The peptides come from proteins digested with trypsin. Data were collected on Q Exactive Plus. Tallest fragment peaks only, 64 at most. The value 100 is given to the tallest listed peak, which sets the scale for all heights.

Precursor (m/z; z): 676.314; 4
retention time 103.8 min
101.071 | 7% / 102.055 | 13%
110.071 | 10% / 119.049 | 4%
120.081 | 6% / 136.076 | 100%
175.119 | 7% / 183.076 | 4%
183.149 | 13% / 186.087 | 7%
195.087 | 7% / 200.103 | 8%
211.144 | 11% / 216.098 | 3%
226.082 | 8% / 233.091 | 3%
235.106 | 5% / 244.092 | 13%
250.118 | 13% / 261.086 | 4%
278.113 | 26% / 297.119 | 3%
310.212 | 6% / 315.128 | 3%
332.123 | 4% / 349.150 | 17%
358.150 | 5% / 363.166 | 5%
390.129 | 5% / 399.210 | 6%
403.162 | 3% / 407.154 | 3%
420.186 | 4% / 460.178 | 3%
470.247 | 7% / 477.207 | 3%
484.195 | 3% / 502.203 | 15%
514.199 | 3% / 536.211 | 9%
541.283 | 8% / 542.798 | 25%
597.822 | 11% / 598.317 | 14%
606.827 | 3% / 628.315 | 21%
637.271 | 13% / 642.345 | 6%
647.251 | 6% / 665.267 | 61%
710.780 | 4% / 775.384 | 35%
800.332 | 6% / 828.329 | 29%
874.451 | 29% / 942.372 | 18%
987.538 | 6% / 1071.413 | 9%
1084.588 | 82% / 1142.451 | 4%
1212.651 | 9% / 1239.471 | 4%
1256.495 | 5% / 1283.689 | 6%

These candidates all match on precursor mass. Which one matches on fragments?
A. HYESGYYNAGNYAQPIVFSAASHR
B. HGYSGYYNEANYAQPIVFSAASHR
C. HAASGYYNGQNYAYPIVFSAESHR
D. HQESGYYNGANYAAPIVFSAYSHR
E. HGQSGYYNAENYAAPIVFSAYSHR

B; HGYSGYYNEANYAQPIVFSAASHR.

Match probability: 0.99
Annotated peaks:
  136.076 imm. Y
  1084.588 y10
  665.267 b6
  775.384 y7
  828.329 b7
  874.451 y8
  278.113 int YN
  542.798 y10(2+)
  628.315 y6
  942.372 b8
  349.150 int ANY
  502.203 b5
  598.317 y11-17(2+)
  250.118 int YN-28
  102.055 imm. E
  637.271 a6
  183.149 int PI-28
  244.092 int NE
  597.822 y11-18(2+)
  211.144 int PI
  110.071 imm. H
  1212.651 y11
  536.211 b9(2+)
  1071.413 b9
  541.283 y5
  200.103 int AQ
  226.082 int NE-18
  470.247 y4
  186.087 int AN
  195.087 b2
  101.071 imm. Q
  175.119 y1
  800.332 a7
  642.345 y12(2+)
  987.538 y9
  310.212 int PIV
  1283.689 y12
  647.251 b6-18
  399.210 y3
  120.081 imm. F
  1256.495 b11
  363.166 int YAQ
  358.150 b3
  235.106 int YA
  1142.451 b10
  420.186 int ANYA
  1239.471 b11-17
  216.098 int NE-28
  315.128 int NEA
  484.195 b5-18
  407.154 int YNE
  477.207 int NYAQ
  297.119 int NEA-18
  606.827 y11(2+)